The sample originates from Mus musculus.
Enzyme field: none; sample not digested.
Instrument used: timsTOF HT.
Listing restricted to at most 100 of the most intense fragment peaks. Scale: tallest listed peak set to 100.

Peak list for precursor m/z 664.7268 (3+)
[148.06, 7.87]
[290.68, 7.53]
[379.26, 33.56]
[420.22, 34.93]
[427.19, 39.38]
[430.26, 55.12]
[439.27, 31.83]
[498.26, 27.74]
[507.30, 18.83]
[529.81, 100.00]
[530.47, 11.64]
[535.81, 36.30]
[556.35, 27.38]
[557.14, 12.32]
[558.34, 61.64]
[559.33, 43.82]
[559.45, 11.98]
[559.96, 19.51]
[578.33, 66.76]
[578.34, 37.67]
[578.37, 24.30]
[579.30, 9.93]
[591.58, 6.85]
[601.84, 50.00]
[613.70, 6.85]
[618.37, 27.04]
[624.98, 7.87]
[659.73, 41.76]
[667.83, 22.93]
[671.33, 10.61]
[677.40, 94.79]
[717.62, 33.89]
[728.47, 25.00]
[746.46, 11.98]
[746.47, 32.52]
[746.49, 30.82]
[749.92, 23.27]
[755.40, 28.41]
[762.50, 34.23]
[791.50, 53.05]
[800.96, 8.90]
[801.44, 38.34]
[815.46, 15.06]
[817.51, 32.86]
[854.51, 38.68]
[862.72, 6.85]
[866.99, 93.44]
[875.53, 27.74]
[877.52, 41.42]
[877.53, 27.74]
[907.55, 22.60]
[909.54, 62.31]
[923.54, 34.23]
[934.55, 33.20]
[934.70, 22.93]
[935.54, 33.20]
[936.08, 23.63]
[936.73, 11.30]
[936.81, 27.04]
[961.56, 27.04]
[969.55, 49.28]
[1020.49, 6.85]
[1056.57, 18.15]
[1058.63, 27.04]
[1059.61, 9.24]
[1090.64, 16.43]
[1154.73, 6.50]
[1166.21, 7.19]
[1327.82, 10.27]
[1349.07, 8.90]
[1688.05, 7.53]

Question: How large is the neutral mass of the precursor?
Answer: Neutral mass = 3 × (m/z − 1.00728) = 1991.159 Da.

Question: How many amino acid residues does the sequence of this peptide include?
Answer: 21 amino acid residues.

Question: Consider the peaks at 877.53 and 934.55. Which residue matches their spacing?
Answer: The match is glycine (G): gap 57.02, residue mass 57.02.

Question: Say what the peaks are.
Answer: 746.47 y_7+; 817.51 y_8+; 961.56 y_10+; 1058.63 y_11+; 529.81 y_11++; 601.84 y_13++; 578.34 b_6+; 677.40 b_7+; 877.53 b_9+; 439.27 b_9++; 934.55 b_10+; 866.99 b_19++; 923.54 b_20++; 728.47 y_7-H2O+; 430.26 b_9-H2O++; 507.30 b_11-H2O++; 801.44 b_18-H2O++; 935.54 b_10+ 13C

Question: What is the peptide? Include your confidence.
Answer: {"AGPRPVVLSGPSGAGKSTLLK": 0.99}

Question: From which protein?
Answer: Guanylate kinase (Guk1, Q64520), residues 2 to 22.

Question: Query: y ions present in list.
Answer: y7, y8, y10, y11 and y13.

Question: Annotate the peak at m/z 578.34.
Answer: That peak, m/z 578.34, is b_6+: the first 6 residues (AGPRPV), charge 1+.

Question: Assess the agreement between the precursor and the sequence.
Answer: The calculated m/z comes out at 664.7249, for an error of +2.9 ppm.